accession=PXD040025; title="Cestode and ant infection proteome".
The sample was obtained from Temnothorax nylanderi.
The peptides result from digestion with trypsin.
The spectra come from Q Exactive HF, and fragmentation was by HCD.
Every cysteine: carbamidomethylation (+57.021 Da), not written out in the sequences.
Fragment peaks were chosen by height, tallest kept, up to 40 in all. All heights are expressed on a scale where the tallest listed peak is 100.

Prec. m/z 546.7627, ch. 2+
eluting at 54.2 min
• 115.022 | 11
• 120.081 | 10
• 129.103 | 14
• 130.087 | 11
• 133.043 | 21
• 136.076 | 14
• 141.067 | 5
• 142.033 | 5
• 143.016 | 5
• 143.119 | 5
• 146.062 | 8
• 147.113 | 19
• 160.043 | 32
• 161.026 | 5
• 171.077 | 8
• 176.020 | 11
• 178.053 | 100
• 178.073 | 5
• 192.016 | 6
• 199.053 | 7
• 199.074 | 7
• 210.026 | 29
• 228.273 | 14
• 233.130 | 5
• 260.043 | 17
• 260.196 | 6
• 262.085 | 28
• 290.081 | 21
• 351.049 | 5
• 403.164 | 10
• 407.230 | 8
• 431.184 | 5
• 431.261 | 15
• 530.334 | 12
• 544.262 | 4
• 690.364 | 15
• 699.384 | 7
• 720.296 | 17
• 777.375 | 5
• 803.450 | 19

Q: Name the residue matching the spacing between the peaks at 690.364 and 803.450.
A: Taking the difference yields 113.086, in agreement with leucine or isoleucine (L/I), residue mass 113.084.

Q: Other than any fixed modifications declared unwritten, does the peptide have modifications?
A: No modifications to list.

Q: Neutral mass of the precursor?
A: Computed: 1091.511 Da. Method: (m/z − 1.00728) × 2.

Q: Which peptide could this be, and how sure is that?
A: CELCVGNIK (99%)

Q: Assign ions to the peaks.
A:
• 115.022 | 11 ?
• 120.081 | 10 ?
• 129.103 | 14 y1-H2O+
• 130.087 | 11 y1-NH3+
• 133.043 | 21 a1+
• 136.076 | 14 ?
• 141.067 | 5 ?
• 142.033 | 5 ?
• 143.016 | 5 ?
• 143.119 | 5 ?
• 146.062 | 8 ?
• 147.113 | 19 y1+
• 160.043 | 32 ?
• 161.026 | 5 ?
• 171.077 | 8 ?
• 176.020 | 11 ?
• 178.053 | 100 ?
• 178.073 | 5 ?
• 192.016 | 6 ?
• 199.053 | 7 ?
• 199.074 | 7 ?
• 210.026 | 29 ?
• 228.273 | 14 ?
• 233.130 | 5 ?
• 260.043 | 17 ?
• 260.196 | 6 y2+
• 262.085 | 28 a2+
• 290.081 | 21 b2+
• 351.049 | 5 ?
• 403.164 | 10 b3+
• 407.230 | 8 ?
• 431.184 | 5 ?
• 431.261 | 15 y4+
• 530.334 | 12 y5+
• 544.262 | 4 ?
• 690.364 | 15 y6+
• 699.384 | 7 ?
• 720.296 | 17 ?
• 777.375 | 5 ?
• 803.450 | 19 y7+

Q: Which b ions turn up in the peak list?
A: b2 and b3.

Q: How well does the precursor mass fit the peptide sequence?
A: Error +0.5 ppm vs. calculated m/z 546.7625.

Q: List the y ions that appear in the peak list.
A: y1, y2, y4, y5, y6 and y7.

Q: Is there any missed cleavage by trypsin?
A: Zero missed sites.